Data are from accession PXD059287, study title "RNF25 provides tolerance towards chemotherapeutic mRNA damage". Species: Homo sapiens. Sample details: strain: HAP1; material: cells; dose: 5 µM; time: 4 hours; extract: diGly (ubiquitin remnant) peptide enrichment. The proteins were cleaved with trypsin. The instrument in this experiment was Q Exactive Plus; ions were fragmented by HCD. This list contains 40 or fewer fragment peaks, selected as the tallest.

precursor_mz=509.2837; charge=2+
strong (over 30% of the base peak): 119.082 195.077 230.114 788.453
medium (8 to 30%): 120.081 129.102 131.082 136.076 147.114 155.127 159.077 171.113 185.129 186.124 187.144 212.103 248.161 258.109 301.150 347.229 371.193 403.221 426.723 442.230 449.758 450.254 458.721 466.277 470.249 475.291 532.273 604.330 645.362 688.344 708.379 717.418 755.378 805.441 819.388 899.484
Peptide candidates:
* TQALEQVTK (99%)
Bonds covered: 7 of 8; Precursor neutral mass: 1016.553 Da
Ion assignments: {"y1": 147.114, "y2": 248.161, "y3": 347.229, "y4": 475.291, "y5": 604.330, "y6": 717.418, "y7": 788.453, "b2": 230.114, "b3": 301.150, "y1-H2O": 129.102, "y8-NH3": 899.484, "y8-H2O++": 449.758, "b2-H2O": 212.103, "int. AL": 185.129, "int. EQ": 258.109, "int. LEQ": 371.193, "int. QALE": 442.230}